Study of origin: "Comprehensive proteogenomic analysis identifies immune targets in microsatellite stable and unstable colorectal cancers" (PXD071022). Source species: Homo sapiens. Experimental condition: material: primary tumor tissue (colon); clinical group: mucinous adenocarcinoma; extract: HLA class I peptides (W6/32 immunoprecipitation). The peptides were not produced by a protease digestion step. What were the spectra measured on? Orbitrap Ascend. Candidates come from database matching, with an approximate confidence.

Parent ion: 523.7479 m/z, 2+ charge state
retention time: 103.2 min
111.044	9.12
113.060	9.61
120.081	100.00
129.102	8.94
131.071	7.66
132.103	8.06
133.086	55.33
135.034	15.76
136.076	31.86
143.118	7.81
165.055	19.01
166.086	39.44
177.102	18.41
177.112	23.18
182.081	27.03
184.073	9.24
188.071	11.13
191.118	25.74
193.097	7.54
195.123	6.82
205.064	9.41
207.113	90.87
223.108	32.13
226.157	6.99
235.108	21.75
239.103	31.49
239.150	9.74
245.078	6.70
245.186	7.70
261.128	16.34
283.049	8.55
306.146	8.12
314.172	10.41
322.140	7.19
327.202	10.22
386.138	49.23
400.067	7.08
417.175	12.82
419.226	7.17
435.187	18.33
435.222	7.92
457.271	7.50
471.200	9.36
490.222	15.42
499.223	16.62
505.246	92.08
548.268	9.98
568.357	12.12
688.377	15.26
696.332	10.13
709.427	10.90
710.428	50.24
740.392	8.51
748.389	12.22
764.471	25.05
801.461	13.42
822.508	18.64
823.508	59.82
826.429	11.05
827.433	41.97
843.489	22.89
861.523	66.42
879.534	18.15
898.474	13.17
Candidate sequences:
* SFAEIIM[Oxidation]GY (prob. 0.99)
Molecular formula: C48H71N9O15S; Calculated monoisotopic mass: 1045.4790 Da; Precursor mass error: +2.1 ppm; Backbone bonds with an ion: 7 of 8; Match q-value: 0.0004; From protein: Signal transducer and activator of transcription 3 (STAT3, P40763); Neutral mass: 1045.481 Da; Order taken from the database: S1-F2
Ion assignments:
111.044	9.12 "?"
113.060	9.61 "?"
120.081	100.00 "F immonium"
129.102	8.94 "?"
131.071	7.66 "?"
132.103	8.06 "?"
133.086	55.33 "?"
135.034	15.76 "?"
136.076	31.86 "Y immonium"
143.118	7.81 "?"
165.055	19.01 "?"
166.086	39.44 "?"
177.102	18.41 "?"
177.112	23.18 "?"
182.081	27.03 "y1"
184.073	9.24 "?"
188.071	11.13 "?"
191.118	25.74 "?"
193.097	7.54 "?"
195.123	6.82 "?"
205.064	9.41 "?"
207.113	90.87 "a2"
223.108	32.13 "?"
226.157	6.99 "?"
235.108	21.75 "b2"
239.103	31.49 "y2"
239.150	9.74 "?"
245.078	6.70 "?"
245.186	7.70 "?"
261.128	16.34 "?"
283.049	8.55 "?"
306.146	8.12 "b3"
314.172	10.41 "int. AEI"
322.140	7.19 "y3-CH4SO"
327.202	10.22 "?"
386.138	49.23 "y3"
400.067	7.08 "?"
417.175	12.82 "b4-H2O"
419.226	7.17 "?"
435.187	18.33 "b4"
435.222	7.92 "y4-CH4SO"
457.271	7.50 "?"
471.200	9.36 "?"
490.222	15.42 "?"
499.223	16.62 "y4"
505.246	92.08 "?"
548.268	9.98 "b5"
568.357	12.12 "?"
688.377	15.26 "?"
696.332	10.13 "?"
709.427	10.90 "?"
710.428	50.24 "?"
740.392	8.51 "?"
748.389	12.22 "y7-CH4SO"
764.471	25.05 "?"
801.461	13.42 "?"
822.508	18.64 "?"
823.508	59.82 "?"
826.429	11.05 "?"
827.433	41.97 "?"
843.489	22.89 "?"
861.523	66.42 "?"
879.534	18.15 "?"
898.474	13.17 "?"